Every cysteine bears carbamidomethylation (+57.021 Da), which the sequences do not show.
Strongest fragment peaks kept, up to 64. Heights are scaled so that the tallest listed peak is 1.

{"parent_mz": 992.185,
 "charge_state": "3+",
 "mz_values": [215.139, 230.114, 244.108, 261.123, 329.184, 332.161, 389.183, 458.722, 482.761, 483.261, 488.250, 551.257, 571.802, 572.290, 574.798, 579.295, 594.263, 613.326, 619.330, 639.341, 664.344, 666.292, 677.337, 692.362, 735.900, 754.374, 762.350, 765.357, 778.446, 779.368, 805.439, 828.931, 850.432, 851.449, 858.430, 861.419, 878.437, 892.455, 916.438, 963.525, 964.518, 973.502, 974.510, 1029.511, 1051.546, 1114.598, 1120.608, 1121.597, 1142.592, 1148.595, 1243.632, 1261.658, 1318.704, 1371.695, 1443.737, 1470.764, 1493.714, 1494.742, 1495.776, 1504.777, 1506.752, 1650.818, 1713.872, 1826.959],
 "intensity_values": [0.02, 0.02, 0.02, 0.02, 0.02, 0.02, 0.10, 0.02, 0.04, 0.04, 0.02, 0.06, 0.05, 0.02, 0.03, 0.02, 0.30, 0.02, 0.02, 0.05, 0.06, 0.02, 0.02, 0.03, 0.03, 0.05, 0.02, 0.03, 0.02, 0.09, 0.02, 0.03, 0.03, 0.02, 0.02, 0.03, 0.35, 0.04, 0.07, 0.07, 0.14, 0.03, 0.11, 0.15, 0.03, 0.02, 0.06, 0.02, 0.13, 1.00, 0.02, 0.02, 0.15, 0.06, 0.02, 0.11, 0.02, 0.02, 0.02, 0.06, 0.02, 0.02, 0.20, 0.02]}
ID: (pyro)-QRNPDPPQLITQVWGIPSPIDTVYTR
Chance of being right: 99%
Molecular formula: C135H208N36O40
Monoisotopic mass: 2973.5349 Da
Backbone bonds with an ion: 14 of 25
Protein match: Proteoglycan 4b isoform X1 (prg4b, A0AC58I2W8)
Position in protein: 546-571
Precursor neutral mass: 2973.533 Da
Residues the ladder does not order: Q1-D5, P6-Q8, P19-I20, T22-R26
Peak identities: 639.34: y5, 754.37: y6, 964.52: y8, 482.76: y8^2+, 1051.55: y9, 1148.60: y10, 574.80: y10^2+, 1261.66: y11, 1318.70: y12, 1504.78: y13, 594.26: b5, 916.44: b8, 458.72: b8^2+, 1029.51: b9, 1142.59: b10, 571.80: b10^2+, 1243.63: b11, 1371.70: b12, 1470.76: b13, 735.90: b13^2+, 828.93: b14^2+, 1713.87: b15, 1826.96: b16, 850.43: y7-NH3, 613.33: b11-H2O^2+, 677.34: b12-H2O^2+, 1114.60: a10, 215.14: int. IT, 230.11: int. TQ, 244.11: int. WG, 329.18: int. TQV, 483.26: y8^2+ isotope

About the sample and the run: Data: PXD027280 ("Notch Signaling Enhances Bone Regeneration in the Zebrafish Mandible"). Origin (species): Danio rerio. Recorded for this sample: material: regenerating mandible tissue. Digested with trypsin. The peptides were measured on Q Exactive HF. Processing: isotope clusters collapsed and converted to charge 1; other peaks left as measured.